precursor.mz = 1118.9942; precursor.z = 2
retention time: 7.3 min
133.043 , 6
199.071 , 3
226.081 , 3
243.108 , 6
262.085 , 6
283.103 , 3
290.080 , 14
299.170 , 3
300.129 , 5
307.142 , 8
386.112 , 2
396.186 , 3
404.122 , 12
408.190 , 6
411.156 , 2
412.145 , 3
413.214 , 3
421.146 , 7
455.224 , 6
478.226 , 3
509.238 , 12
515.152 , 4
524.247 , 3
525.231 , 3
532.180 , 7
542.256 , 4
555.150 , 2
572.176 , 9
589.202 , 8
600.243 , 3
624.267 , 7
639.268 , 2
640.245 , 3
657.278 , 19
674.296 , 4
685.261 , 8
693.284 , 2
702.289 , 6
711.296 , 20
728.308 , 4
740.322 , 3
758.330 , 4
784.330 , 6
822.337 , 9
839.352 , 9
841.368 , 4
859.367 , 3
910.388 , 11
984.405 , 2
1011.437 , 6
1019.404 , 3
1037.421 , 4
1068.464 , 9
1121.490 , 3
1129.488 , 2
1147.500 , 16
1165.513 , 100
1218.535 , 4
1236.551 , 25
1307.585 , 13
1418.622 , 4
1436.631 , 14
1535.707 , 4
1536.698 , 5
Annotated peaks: {"307.14": "y2", "408.19": "y3", "509.24": "y4", "624.27": "y5", "711.30": "y6", "839.35": "y7", "910.39": "y8", "1011.44": "y9", "1068.46": "y10", "1165.51": "y11", "1236.55": "y12", "1307.59": "y13", "1436.63": "y14", "1535.71": "y15", "290.08": "b2", "404.12": "b3", "532.18": "b4", "589.20": "b5", "702.29": "b6", "693.28": "y6-H2O", "1147.50": "y11-H2O", "1218.54": "y12-H2O", "1418.62": "y14-H2O", "386.11": "b3-H2O", "515.15": "b4-NH3", "572.18": "b5-NH3", "685.26": "b6-NH3", "784.33": "b7-NH3", "984.41": "b9-NH3", "133.04": "a1", "262.09": "a2", "243.11": "int NQ", "299.17": "int QGL", "300.13": "int NQG", "413.21": "int NQGL", "455.22": "int PGTAQ", "542.26": "int PGTAQS", "1536.70": "y15 isotope"}
Peptide call: C[+57.0215]ENQGLVEAAPGTAQSDTTC[+57.0215]K [0.99]
Mods: carbamidomethylation on C1 and carbamidomethylation on C20
Molecular formula: C88H145N27O37S2
Calculated monoisotopic mass: 2235.9736 Da
Error: +0.1 ppm
Share of listed intensity explained: 79%
Bonds covered: 18 of 20
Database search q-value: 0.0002
Precursor neutral mass: 2235.974 Da
Residues the ladder does not order: C1-E2, C20-K21

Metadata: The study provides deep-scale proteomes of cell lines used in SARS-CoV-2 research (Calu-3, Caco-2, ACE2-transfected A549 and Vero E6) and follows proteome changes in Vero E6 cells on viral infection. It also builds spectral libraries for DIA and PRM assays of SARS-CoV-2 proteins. Protease used: trypsin. These spectra were measured on Orbitrap Fusion Lumos.